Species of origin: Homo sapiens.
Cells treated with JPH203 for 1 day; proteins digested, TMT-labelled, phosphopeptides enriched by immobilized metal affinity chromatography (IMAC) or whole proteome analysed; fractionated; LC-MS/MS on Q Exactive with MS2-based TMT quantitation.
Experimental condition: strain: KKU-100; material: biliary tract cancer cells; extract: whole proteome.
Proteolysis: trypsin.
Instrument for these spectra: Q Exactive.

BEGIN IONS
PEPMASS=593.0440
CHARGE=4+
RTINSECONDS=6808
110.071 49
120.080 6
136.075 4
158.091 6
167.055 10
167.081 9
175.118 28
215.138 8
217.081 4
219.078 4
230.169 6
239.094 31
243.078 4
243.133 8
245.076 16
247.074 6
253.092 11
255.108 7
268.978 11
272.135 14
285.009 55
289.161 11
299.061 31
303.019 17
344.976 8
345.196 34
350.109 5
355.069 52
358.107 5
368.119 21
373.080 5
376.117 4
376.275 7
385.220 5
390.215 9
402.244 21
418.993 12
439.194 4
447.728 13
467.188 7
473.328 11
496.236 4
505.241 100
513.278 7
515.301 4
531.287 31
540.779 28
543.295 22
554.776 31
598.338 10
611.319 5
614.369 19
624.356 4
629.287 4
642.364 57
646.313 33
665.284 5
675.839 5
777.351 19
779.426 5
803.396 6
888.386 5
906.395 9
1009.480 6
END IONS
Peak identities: y1 +R = 175.118, y2 +N = 289.161, y3 +L = 402.244, y4 +E = 531.287, y5 +D = 646.313, y6 +M = 777.351, y7 +E = 906.395, b1 +[TMT6plex]-D = 345.196, b3 +PT = 543.295, b4 +V = 642.364, b5 +H = 779.426, b5++ = 390.215, b6++ +D = 447.728, b7 +D = 1009.480, b7++ = 505.241, b8++ +V = 554.776, b9++ +L = 611.319, b10++ +E = 675.839, y1-NH3 = 158.091, y2-NH3 = 272.135, y3-NH3 = 385.220, y4-H2O = 513.278, y5-NH3 = 629.287, y7-H2O = 888.386, b4-H2O = 624.356, b7-H2O++ = 496.236, a3 = 515.301, a4 = 614.369, internal LE-CO = 215.138, internal DE-CO = 217.081, internal MD-CO = 219.078, internal LE = 243.133, internal DE = 245.076, internal MD = 247.074, internal HD = 253.092, internal EMD-H2O = 358.107, internal HDD = 368.119, internal EMD = 376.117, internal VHDD = 467.188, internal PTVHDD = 665.284, imm(H) = 110.071, cleaved tag = 230.169
Proposed sequence: [TMT6plex]-DPTVHDDVLELEMDELNR
Match probability: 99%
Chemical formula: C97[13C]4H162N25[15N]O37S
Monoisotopic mass: 2368.1419 Da
Precursor error: +2.1 ppm
Share of listed intensity explained: 67%
Cleavages seen: 16 of 17
Protein's organism: Homo sapiens
Observed mass: 2368.147 Da